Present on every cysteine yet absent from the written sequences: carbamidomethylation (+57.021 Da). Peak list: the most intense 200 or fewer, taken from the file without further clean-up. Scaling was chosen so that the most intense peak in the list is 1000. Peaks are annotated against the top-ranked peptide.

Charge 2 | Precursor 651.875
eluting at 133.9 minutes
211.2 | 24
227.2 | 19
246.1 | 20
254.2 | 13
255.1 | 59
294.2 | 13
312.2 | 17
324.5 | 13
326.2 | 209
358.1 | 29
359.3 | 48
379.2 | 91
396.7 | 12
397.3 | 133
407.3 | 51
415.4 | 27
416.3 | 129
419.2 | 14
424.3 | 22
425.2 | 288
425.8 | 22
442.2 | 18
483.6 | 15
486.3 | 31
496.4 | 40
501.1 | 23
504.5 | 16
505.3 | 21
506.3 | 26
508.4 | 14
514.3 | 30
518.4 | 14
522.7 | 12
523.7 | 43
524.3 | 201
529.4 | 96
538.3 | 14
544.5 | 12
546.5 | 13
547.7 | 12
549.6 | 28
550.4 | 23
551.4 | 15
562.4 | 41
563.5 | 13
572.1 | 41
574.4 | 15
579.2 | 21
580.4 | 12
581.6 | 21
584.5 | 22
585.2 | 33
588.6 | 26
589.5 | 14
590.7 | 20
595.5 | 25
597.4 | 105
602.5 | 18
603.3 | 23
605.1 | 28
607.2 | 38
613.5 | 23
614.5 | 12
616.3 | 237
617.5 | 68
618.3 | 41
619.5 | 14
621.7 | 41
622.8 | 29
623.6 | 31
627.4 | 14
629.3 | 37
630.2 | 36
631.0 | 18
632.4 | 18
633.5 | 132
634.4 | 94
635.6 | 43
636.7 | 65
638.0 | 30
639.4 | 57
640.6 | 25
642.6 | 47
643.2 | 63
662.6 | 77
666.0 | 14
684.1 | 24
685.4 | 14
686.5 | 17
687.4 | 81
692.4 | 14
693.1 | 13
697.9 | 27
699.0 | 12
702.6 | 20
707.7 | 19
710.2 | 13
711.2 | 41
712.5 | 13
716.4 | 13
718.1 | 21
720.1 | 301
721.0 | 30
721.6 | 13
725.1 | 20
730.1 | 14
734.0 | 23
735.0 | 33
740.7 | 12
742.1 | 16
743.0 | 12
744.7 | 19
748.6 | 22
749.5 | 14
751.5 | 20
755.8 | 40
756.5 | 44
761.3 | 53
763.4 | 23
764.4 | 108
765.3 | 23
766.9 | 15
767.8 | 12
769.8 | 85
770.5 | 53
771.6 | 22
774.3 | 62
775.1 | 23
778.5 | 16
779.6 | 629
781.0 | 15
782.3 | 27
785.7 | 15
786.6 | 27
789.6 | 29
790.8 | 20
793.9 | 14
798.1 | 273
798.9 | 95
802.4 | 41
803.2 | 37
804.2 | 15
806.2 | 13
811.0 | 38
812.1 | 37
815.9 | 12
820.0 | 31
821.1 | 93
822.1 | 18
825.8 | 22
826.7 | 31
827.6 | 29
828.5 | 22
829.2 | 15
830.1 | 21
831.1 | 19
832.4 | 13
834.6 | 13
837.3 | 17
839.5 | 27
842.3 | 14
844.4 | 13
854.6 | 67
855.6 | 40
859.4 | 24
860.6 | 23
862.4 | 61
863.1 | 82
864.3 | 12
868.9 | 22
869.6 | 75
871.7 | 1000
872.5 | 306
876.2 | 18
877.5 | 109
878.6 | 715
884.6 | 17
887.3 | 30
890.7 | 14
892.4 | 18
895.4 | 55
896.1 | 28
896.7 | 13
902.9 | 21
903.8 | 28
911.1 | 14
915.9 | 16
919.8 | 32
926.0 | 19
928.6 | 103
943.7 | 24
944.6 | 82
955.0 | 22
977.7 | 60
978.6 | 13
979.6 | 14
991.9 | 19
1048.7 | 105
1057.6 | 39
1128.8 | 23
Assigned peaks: 255.1 -> b2, 326.2 -> b3, 359.3 -> y3, 397.3 -> a4, 407.3 -> b4-H2O, 416.3 -> y4, 425.2 -> b4, 506.3 -> b5-H2O, 524.3 -> b5, 529.4 -> y5, 616.3 -> y6, 617.5 -> y6 M+1, 687.4 -> b6, 779.6 -> y7, 878.6 -> y8, 944.6 -> b9, 977.7 -> y9, 978.6 -> y9 M+1, 1048.7 -> y10, 1057.6 -> b10
Ranked matches:
1. [+26.0157]-LDAVVYSLGLAR, probability 80%
2. anything else, probability 20%
Measured neutral mass: 1301.735 Da

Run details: The origin of the sample is Staphylococcus aureus subsp. aureus str. Newman. Proteins were proteolysed with trypsin. Method used for fragmentation: CID. Expect fragment mass errors of up to 0.5 m/z.